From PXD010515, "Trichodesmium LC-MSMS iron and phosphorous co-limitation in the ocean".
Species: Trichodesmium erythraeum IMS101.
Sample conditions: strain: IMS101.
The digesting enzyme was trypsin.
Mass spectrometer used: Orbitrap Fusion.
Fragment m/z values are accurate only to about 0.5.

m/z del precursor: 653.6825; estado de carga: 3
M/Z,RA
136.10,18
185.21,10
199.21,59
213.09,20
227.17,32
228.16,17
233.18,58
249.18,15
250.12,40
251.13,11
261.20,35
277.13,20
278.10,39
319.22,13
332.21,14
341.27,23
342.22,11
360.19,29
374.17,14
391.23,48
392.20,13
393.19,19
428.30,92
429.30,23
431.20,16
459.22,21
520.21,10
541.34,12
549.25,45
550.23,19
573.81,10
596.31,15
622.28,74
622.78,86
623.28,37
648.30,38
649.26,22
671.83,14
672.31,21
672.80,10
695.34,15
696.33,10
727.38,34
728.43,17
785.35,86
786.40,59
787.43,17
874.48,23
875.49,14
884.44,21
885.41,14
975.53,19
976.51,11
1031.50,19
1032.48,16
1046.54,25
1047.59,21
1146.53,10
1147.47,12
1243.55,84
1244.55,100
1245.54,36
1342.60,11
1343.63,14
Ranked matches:
1) LLNYIVPDFVHVTESGR | 99%
Modifications: none | Molecular formula: C90H139N23O26 | Precursor mass error: -0.3 ppm | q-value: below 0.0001 | Protein: FeS assembly ATPase SufC (Tery_4356, Q10WM6) | Protein positions: 226-242 | Organism: Trichodesmium erythraeum | Precursor neutral mass: 1958.026 Da
Matched peaks:
136.10 imm. Y
199.21 a2
227.17 b2
319.22 y3
341.27 b3
393.19 y7++
431.20 y4-NH3
549.25 y5
550.23 y5 13C
573.81 y10++
622.78 y11++
648.30 y6
672.31 y12++
785.35 y7
884.44 y8
885.41 y8 13C
1031.50 y9
1146.53 y10
1243.55 y11
1342.60 y12